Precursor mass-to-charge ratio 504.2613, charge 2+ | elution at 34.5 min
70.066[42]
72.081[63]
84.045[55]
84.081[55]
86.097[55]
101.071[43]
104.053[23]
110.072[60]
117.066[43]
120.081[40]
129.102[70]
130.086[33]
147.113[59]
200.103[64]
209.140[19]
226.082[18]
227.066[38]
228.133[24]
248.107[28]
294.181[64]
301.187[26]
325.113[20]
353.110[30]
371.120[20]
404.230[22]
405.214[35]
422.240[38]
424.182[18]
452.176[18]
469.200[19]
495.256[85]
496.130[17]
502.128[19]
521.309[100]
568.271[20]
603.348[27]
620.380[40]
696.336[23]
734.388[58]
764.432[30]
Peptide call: QDGSVVQFK
Estimated confidence: near certain, 99%
Mods: none; Molecular formula: C44H70N12O15; Monoisotopic mass: 1006.5084 Da; Precursor mass error: -0.3 ppm; Share of listed intensity explained: 65%; Cleavages seen: 6 of 8; Neutral mass: 1006.508 Da; Residues the ladder does not order: Q1-D2, G3-S4
Ion assignments: 521.309 = y4 | 495.256 = prec-H2O++ | 129.102 = y1-H2O | 294.181 = y2 | 72.081 = imm V | 147.113 = y1 | 84.081 = imm K-NH3 | 84.045 = imm Q-NH3 | 101.071 = a1 | 120.081 = imm F | 620.380 = y5 | 422.240 = y3 | 227.066 = b2-NH3 | 405.214 = y3-NH3 | 130.086 = y1-NH3 | 764.432 = y7 | 603.348 = y5-NH3 | 228.133 = internal-VQ | 696.336 = b7-H2O | 404.230 = y3-H2O | 371.120 = b4-NH3 | 568.271 = b6-H2O | 469.200 = b5-H2O | 226.082 = b2-H2O

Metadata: Organism: Homo sapiens. Sample details: strain: U2OS; treatment: untreated; time: 0 h; extract: His10-SUMO-2 conjugate purification (denaturing). The spectra were recorded with HCD fragmentation.